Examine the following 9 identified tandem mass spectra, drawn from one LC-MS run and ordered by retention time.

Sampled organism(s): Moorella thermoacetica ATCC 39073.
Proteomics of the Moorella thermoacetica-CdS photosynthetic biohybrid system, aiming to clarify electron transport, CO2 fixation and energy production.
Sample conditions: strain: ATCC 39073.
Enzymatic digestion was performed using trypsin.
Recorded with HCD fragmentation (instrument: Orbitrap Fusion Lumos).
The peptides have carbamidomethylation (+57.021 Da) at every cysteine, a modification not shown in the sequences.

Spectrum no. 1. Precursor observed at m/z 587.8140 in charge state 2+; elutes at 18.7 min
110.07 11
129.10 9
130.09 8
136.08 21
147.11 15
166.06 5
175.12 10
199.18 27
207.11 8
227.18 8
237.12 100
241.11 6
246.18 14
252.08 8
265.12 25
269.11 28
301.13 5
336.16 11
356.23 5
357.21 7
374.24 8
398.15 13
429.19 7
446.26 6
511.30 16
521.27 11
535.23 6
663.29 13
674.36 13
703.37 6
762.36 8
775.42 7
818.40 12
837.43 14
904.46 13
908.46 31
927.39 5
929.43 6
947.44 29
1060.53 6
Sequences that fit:
  LLEDNQQSVK at M+1 [good, 95%]
  LLEDNQSQVK at M+1 [speculative, 5%]
Monoisotopic mass: 1172.6037 Da | Bond coverage: 6 of 9
Marked peaks (first sequence):
147.11	y(1)
246.18	y(2)
703.37	y(6)
818.40	y(7)
947.44	y(8)
1060.53	y(9)
227.18	b(2)
129.10	y(1)-H2O
130.09	y(1)-NH3
929.43	y(8)-H2O
199.18	a(2)

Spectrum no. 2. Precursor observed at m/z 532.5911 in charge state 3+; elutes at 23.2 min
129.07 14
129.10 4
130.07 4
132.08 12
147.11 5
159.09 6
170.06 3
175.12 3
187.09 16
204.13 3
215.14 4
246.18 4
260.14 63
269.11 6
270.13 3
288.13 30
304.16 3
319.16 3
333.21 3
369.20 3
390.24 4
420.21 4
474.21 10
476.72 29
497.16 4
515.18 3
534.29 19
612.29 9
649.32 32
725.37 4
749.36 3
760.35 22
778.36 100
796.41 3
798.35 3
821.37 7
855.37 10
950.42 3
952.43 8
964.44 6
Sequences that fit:
  MHLQGTMAINEHGR at M+1 [good, 90%]
Monoisotopic mass: 1593.7504 Da | Bond coverage: 6 of 13 | Organism: Neomoorella thermoacetica
Marked peaks:
175.12	y(1)
369.20	y(3)
612.29	y(5)
725.37	y(6)
796.41	y(7)
269.11	b(2)

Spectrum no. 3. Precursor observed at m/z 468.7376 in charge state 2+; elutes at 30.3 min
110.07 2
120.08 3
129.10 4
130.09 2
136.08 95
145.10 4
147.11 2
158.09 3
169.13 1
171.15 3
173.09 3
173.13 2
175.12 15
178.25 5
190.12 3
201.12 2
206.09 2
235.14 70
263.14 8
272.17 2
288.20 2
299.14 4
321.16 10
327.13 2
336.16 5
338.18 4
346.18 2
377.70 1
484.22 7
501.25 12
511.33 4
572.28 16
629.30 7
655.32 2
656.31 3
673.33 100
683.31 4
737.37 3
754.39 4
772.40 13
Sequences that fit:
  YVTAYYR at M+1 [firm, 99%]
Monoisotopic mass: 934.4549 Da | Bond coverage: 6 of 6 | Organism: Moorella thermoacetica
Marked peaks:
175.12	y(1)
338.18	y(2)
501.25	y(3)
572.28	y(4)
673.33	y(5)
772.40	y(6)
263.14	b(2)
158.09	y(1)-NH3
321.16	y(2)-NH3
484.22	y(3)-NH3
655.32	y(5)-H2O
656.31	y(5)-NH3
754.39	y(6)-H2O
377.70	y(6)-H2O^2
346.18	b(3)-H2O
235.14	a(2)
145.10	int TA-CO
173.09	int TA
173.13	int VT-CO
201.12	int VT
299.14	int YY-CO
327.13	int YY
336.16	int TAY
136.08	imm Y

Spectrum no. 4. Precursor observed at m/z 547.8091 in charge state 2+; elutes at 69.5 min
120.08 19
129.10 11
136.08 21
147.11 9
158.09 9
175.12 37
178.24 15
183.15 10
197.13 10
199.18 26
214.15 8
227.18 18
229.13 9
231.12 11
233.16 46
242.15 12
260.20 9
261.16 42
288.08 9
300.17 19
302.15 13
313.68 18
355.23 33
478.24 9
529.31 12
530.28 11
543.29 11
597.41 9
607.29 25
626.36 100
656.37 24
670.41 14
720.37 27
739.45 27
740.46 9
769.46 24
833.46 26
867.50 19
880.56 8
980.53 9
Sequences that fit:
  IFIIEVM[Oxidation]GR at M+1 [firm, 99%]
Monoisotopic mass: 1092.6002 Da | Bond coverage: 6 of 8
Marked peaks:
175.12	y(1)
478.24	y(4)
607.29	y(5)
720.37	y(6)
833.46	y(7)
980.53	y(8)
261.16	b(2)
158.09	y(1)-NH3
543.29	y(5)-CH4SO
656.37	y(6)-CH4SO
769.46	y(7)-CH4SO
233.16	a(2)
120.08	imm F

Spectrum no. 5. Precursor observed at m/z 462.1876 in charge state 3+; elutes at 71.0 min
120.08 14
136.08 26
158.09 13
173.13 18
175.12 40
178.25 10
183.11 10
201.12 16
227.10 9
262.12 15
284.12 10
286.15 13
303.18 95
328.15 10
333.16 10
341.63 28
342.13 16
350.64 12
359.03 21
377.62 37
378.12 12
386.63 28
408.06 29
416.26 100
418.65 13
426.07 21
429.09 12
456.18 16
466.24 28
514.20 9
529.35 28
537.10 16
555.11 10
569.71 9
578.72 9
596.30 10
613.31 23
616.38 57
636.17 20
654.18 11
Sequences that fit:
  EVEGGFDFYAGR plus a calcium ion in place of two protons (+37.947 Da), site not determined [good, 90%]
Organism: Moorella thermoacetica
Marked peaks:
175.12	y(1)
303.18	y(3)
466.24	y(4)
613.31	y(5)
514.20	y(9)^2
578.72	y(10)^2
158.09	y(1)-NH3
286.15	y(3)-NH3
569.71	y(10)-H2O^2
201.12	a(2)
456.18	prec-H2O^3
262.12	int GGF
120.08	imm F
136.08	imm Y

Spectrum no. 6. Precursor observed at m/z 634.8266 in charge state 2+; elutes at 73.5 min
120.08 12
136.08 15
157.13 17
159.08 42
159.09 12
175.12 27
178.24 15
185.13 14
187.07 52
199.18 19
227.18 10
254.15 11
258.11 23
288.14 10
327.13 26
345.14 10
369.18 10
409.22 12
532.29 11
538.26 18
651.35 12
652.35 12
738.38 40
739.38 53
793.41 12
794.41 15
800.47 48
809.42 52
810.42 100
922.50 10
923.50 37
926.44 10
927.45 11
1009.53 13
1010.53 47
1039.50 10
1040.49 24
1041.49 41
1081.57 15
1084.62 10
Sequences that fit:
  DAASLASLEAYR at M+2 [firm, 99%]
Monoisotopic mass: 1265.6252 Da | Bond coverage: 9 of 11 | Organism: Moorella thermoacetica
Marked peaks:
175.12	y(1)
409.22	y(3)
538.26	y(4)
651.35	y(5)
738.38	y(6)
809.42	y(7)
922.50	y(8)
1009.53	y(9)
187.07	b(2)
258.11	b(3)
345.14	b(4)
327.13	b(4)-H2O
159.08	a(2)
136.08	imm Y
652.35	y(5) 13C
739.38	y(6) 13C
810.42	y(7) 13C
923.50	y(8) 13C
1010.53	y(9) 13C

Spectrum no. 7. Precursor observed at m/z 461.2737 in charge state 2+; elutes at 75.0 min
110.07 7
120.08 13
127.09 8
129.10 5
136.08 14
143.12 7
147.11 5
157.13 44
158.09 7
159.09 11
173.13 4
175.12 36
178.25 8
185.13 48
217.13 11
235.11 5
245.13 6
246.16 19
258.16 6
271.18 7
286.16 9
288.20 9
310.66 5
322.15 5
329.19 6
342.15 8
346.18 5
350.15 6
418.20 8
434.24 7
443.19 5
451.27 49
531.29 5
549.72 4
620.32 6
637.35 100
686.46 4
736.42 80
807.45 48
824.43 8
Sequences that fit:
  LAVWYLR at M+1 [firm, 99%]
Monoisotopic mass: 919.5280 Da | Bond coverage: 6 of 6
Marked peaks:
175.12	y(1)
288.20	y(2)
451.27	y(3)
637.35	y(4)
736.42	y(5)
807.45	y(6)
185.13	b(2)
158.09	y(1)-NH3
271.18	y(2)-NH3
434.24	y(3)-NH3
620.32	y(4)-NH3
310.66	y(4)-NH3^2
157.13	a(2)
258.16	int VW-CO
286.16	int VW
322.15	int WY-CO
350.15	int WY
136.08	imm Y
159.09	imm W

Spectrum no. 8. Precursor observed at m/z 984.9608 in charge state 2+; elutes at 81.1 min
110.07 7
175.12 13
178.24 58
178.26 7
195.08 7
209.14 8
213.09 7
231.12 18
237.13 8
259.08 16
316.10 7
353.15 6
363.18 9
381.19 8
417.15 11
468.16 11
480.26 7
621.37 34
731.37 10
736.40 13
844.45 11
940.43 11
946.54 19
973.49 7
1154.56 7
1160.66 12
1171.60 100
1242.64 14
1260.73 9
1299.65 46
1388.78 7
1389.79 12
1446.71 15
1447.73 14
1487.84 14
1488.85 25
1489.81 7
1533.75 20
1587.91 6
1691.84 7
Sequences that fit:
  EM[Oxidation]GTSFGAPTELENELAR at M+1 [firm, 99%]
Monoisotopic mass: 1966.8942 Da | Bond coverage: 10 of 17
Marked peaks:
175.12	y(1)
731.37	y(6)
844.45	y(7)
973.49	y(8)
1171.60	y(10)
1242.64	y(11)
1299.65	y(12)
1446.71	y(13)
1533.75	y(14)
1691.84	y(16)
1154.56	y(10)-NH3
213.09	b(2)-CH4SO
259.08	b(2)-H2O
316.10	b(3)-H2O
417.15	b(4)-H2O

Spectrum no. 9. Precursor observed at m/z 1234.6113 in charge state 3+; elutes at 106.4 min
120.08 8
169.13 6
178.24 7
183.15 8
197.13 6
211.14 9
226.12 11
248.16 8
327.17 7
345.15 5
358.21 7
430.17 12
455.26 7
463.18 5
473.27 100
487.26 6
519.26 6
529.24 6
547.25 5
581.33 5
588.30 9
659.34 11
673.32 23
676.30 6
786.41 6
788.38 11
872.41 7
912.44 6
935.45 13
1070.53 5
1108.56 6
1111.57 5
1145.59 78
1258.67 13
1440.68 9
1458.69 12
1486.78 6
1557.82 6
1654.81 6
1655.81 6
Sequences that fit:
  EGGFGVSTVVHTGTEPVLGTSMADLLPLFEADPQTK at M+1 [good, 90%]
Monoisotopic mass: 3699.8342 Da | Bond coverage: 14 of 35
Marked peaks:
248.16	y(2)
473.27	y(4)
588.30	y(5)
659.34	y(6)
788.38	y(7)
935.45	y(8)
1145.59	y(10)
1258.67	y(11)
1486.78	y(13)
1557.82	y(14)
547.25	b(6)
1070.53	b(11)
1458.69	b(15)
1654.81	b(17)
358.21	y(3)-H2O
455.26	y(4)-H2O
430.17	b(5)-H2O
529.24	b(6)-H2O
1440.68	b(15)-H2O
519.26	a(6)
169.13	int PV-CO
183.15	int LP-CO
197.13	int PV
211.14	int LP
226.12	int PQ
327.17	int PQT
463.18	int FEAD
487.26	int PLFE
673.32	int PLFEAD
120.08	imm F
1655.81	b(17) 13C